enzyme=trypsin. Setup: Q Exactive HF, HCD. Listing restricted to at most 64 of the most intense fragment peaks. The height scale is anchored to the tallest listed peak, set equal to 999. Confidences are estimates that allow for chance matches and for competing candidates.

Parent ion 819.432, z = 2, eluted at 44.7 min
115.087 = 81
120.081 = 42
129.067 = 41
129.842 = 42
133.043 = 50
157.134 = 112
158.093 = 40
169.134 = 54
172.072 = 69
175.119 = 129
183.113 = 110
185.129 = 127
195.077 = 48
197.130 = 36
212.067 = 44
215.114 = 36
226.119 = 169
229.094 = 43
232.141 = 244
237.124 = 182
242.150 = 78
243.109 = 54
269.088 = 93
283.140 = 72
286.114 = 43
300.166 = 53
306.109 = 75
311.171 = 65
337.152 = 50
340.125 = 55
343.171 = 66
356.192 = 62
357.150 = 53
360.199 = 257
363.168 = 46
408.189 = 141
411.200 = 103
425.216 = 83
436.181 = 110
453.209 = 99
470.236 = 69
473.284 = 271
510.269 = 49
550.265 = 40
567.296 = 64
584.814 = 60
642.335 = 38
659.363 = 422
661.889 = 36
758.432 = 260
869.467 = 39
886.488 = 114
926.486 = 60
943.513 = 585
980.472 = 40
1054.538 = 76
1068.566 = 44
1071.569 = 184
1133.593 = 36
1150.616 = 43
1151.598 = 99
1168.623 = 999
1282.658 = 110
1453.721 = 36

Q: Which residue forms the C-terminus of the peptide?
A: Arginine, i.e. R.

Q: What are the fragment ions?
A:
- 129.067: int. AG
- 157.134: a2
- 158.093: y1-NH3
- 172.072: int. GN
- 175.119: y1
- 185.129: b2
- 215.114: y2-NH3
- 226.119: int. PQ
- 229.094: int. NN
- 232.141: y2
- 242.150: b3
- 243.109: int. AGN
- 283.140: int. PQG
- 286.114: int. GNN
- 343.171: y3-NH3
- 356.192: b4
- 357.150: int. AGNN
- 360.199: y3
- 411.200: int. PQGQ
- 453.209: b5-NH3
- 470.236: b5
- 473.284: y4
- 510.269: int. PQGQV
- 550.265: b6-NH3
- 584.814: y10 2+
- 642.335: y5-NH3
- 659.363: y5
- 758.432: y6
- 869.467: y7-NH3
- 886.488: y7
- 926.486: y8-NH3
- 943.513: y8
- 1054.538: y9-NH3
- 1071.569: y9
- 1151.598: y10-NH3
- 1168.623: y10
- 1282.658: y11
- 1453.721: y13

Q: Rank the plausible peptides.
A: LAGNNPQGQVWLQGR
P(correct): 0.99

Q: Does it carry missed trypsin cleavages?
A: No missed cleavages.

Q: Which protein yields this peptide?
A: 12S seed storage protein CRA1 (CRA1, P15455), residues 193 to 207; number of other genes with the same peptide: 5.

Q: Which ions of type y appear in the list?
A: y1, y2, y3, y4, y5, y6, y7, y8, y9, y10, y11 and y13.